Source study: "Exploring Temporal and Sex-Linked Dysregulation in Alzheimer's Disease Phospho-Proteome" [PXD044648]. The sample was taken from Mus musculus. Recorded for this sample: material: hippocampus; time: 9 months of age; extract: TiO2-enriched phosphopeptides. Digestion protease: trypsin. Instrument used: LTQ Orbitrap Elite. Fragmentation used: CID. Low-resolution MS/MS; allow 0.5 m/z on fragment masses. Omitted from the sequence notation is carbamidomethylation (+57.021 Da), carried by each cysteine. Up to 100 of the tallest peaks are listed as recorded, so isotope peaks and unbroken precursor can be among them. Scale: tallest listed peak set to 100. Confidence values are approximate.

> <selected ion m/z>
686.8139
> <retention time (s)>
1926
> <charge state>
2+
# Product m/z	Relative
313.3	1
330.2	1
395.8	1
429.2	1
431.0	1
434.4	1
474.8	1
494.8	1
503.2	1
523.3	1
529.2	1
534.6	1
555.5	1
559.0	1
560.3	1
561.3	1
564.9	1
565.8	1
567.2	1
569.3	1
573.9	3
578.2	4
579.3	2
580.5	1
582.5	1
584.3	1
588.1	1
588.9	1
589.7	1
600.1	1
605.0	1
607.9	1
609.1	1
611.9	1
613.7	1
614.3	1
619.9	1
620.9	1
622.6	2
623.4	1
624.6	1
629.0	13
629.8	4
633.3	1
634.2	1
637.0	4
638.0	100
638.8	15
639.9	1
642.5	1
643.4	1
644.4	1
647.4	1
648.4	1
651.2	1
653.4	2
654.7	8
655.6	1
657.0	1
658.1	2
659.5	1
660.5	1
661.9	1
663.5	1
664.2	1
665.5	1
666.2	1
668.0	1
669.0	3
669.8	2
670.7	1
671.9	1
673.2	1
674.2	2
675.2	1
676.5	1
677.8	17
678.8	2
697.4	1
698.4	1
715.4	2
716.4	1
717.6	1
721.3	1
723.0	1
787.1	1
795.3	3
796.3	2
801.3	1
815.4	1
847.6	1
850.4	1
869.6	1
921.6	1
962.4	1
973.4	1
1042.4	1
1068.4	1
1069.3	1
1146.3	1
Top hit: no peptide assigned